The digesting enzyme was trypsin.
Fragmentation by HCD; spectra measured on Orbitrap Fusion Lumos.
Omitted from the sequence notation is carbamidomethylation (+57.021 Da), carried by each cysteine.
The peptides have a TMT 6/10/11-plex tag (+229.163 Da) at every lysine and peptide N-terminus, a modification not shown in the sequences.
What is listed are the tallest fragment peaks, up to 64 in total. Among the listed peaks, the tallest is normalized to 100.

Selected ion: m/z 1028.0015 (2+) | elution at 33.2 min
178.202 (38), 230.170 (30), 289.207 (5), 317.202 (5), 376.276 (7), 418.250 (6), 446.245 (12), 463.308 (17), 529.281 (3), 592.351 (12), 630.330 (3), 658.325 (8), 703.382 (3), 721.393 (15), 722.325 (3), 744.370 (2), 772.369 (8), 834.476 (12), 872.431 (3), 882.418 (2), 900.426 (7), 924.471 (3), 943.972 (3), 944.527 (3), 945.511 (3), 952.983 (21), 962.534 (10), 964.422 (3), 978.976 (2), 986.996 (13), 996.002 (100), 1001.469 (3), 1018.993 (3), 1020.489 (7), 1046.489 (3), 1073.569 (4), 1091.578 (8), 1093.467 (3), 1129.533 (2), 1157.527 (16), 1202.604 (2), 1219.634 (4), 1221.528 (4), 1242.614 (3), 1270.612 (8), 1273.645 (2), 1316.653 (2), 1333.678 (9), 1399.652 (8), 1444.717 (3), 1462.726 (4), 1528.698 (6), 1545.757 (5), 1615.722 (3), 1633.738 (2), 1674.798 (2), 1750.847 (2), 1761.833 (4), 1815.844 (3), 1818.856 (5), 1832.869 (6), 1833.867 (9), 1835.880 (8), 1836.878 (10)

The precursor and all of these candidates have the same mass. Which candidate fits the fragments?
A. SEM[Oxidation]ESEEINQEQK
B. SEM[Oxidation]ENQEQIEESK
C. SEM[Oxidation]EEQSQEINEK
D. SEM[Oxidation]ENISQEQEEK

B, which is SEM[Oxidation]ENQEQIEESK.

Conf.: secure, 99%
Assignments: whole tag 230.170, a1 289.207, b1 317.202, y1 376.276, a2 418.250, b2 446.245, y2 463.308, b3-CH4SO 529.281, y3 592.351, b4-CH4SO 658.325, y4-H2O 703.382, y4 721.393, b4 722.325, b5-CH4SO 772.369, y5 834.476, b6-CH4SO 900.426, y6-H2O 944.527, y6-NH3 945.511, y6 962.534, b6 964.422, prec-CH4SO++ 996.002, prec-H2O++ 1018.993, y7-H2O 1073.569, y7 1091.578, b7 1093.467, b8-CH4SO 1157.527, y8-NH3 1202.604, y8 1219.634, b8 1221.528, b9-CH4SO 1270.612, y9-NH3 1316.653, y9 1333.678, b10-CH4SO 1399.652, y10-H2O 1444.717, y10 1462.726, b11-CH4SO 1528.698, y11-CH4SO 1545.757, b12-CH4SO 1615.722, y12-CH4SO 1674.798